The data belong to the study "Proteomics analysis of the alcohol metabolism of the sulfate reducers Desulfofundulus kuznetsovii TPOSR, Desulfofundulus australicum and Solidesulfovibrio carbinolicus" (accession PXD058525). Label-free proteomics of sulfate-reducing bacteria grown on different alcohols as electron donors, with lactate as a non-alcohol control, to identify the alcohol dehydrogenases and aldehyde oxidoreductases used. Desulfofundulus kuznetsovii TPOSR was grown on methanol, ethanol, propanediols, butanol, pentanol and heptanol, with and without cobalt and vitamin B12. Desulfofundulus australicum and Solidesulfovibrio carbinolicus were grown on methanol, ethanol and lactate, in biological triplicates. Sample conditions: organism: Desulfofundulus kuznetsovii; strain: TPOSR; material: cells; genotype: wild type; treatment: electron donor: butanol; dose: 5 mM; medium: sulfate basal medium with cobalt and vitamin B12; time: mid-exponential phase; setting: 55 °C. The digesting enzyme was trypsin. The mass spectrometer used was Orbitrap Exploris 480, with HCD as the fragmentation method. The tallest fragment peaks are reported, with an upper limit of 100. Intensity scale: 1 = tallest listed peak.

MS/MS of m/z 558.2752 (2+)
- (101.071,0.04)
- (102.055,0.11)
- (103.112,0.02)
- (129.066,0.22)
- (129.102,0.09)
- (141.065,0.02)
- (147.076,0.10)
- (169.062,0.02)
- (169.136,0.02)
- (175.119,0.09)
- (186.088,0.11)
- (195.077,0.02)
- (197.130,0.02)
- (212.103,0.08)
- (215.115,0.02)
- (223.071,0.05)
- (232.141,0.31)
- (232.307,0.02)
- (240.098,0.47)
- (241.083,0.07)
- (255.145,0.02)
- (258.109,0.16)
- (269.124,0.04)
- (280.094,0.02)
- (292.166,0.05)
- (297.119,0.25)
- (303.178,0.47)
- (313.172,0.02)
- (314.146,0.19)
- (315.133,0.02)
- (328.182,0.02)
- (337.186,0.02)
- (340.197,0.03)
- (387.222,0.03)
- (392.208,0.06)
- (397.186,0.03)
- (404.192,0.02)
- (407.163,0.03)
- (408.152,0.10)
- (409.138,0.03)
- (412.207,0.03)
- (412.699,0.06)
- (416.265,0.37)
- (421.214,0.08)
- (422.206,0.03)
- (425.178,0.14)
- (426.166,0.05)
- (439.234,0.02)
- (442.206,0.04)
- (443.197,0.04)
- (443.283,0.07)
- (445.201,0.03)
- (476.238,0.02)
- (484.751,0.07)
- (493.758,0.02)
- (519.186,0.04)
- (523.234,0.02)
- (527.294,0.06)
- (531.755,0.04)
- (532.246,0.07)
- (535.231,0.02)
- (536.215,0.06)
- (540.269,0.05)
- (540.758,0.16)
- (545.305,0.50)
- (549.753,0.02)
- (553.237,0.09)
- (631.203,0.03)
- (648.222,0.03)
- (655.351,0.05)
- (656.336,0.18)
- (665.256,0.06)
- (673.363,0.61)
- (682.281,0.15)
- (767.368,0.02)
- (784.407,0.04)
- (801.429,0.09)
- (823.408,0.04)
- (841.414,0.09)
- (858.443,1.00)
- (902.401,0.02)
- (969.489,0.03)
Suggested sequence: EQGQQELAGR
ID confidence: about even
Close rivals: EQGQQEIAGR (about even)
Matched peaks for the leading candidate: Imm-Q 101.071, a1+ 102.055, int AG 129.066, y1+ 175.119, int QG 186.088, y2-NH3+ 215.115, y2+ 232.141, b2-H2O+ 240.098, b2-NH3+ 241.083, b2+ 258.109, b3-H2O+ 297.119, y3+ 303.178, int QGQ 314.146, b3+ 315.133, y6-H2O++ 328.182, y6++ 337.186, y7-H2O++ 392.208, y4+ 416.265, y8-NH3++ 421.214, b4-H2O+ 425.178, b4-NH3+ 426.166, int QGQQ 442.206, y9-H2O++ 484.751, y9++ 493.758, y5-H2O+ 527.294, y5+ 545.305, b5-H2O+ 553.237, y6-H2O+ 655.351, y6-NH3+ 656.336, y6+ 673.363, b6-H2O+ 682.281, y7+ 801.429, y8-NH3+ 841.414, y8+ 858.443, y9-NH3+ 969.489